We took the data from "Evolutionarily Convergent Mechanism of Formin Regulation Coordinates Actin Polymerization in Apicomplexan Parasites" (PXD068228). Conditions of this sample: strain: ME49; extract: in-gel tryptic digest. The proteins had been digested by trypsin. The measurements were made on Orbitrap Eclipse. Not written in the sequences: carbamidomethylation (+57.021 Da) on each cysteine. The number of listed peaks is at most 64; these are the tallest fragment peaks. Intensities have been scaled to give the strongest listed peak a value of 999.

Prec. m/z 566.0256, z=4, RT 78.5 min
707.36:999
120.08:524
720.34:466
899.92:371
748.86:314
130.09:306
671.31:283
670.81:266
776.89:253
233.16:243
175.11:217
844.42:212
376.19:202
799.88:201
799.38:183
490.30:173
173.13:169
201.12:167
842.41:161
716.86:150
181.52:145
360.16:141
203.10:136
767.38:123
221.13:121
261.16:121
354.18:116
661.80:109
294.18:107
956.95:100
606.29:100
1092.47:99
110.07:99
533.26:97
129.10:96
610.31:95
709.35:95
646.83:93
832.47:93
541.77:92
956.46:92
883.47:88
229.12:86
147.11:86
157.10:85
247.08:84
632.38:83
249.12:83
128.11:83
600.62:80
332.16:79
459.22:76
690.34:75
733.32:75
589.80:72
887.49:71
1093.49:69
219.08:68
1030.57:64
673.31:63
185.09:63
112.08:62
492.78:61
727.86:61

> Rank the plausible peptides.
TTFLDMLVEETHHPPHNSR
Match confidence: firm

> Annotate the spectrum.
[(110.07, "H immonium"), (120.08, "F immonium"), (175.11, "a2"), (185.09, "b2-18"), (201.12, "int(LD-28)"), (203.10, "b2"), (219.08, "int(DM-28)"), (221.13, "int(TF-28)"), (229.12, "int(LD)"), (233.16, "int(FL-28)"), (247.08, "int(DM)"), (249.12, "int(TF)"), (261.16, "int(FL)"), (332.16, "b3-18"), (354.18, "y6^2"), (360.16, "int(LDM)"), (376.19, "y3"), (533.26, "y9-17^2"), (541.77, "y9^2"), (606.29, "y10^2"), (610.31, "y5"), (661.80, "y11-18^2"), (670.81, "y11^2"), (671.31, "y11^2 isotope"), (690.34, "y6-17"), (707.36, "y6"), (709.35, "b12^2"), (720.34, "y12^2"), (776.89, "y13^2"), (842.41, "y14^2"), (844.42, "y7"), (899.92, "y15^2"), (956.46, "y16^2")]

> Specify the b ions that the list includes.
b2 and b12.

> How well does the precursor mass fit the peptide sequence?
The error is +1.7 ppm, given a calculated m/z of 566.0247.

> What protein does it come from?
Elongation factor 2 family protein (TGME49_286080, S8GGS4), residues 149 to 167.

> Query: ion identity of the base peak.
The identity of the m/z 707.36 peak is y6: the last 6 residues (PPHNSR), charge 1+.